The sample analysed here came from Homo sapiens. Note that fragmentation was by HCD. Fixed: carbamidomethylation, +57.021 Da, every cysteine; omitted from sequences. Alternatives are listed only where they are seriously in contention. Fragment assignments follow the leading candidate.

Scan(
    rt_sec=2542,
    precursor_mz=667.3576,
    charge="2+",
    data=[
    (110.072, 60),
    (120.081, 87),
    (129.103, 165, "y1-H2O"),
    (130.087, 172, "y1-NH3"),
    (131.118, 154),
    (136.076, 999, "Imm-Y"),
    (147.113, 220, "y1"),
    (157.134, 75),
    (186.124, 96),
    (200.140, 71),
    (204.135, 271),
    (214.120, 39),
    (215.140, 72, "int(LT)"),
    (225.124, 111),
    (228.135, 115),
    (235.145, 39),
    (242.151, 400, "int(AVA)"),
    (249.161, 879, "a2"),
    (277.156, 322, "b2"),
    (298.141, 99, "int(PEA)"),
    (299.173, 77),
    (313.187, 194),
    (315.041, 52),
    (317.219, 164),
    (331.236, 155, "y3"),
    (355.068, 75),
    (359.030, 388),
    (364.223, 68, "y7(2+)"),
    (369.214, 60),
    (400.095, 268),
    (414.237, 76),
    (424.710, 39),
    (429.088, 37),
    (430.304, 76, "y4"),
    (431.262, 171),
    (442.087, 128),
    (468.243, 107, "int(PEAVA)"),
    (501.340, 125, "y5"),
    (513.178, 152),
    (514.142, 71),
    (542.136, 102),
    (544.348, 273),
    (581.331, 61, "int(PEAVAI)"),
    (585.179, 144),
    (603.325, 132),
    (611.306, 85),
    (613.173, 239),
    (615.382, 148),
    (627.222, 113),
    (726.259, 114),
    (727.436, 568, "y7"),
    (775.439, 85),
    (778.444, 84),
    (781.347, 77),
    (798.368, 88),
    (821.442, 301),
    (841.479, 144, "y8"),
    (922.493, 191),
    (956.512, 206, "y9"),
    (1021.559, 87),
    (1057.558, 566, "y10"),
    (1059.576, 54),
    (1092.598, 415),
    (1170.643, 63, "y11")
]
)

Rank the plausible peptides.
{"YLTDNPEAVAIK": "99%"}

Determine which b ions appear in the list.
b2.

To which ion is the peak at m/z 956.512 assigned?
The annotation at m/z 956.512 is y9, which stands for the last 9 residues (DNPEAVAIK), charge 1+.

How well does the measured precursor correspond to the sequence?
m/z (calc) = 667.3535; error = +6.1 ppm.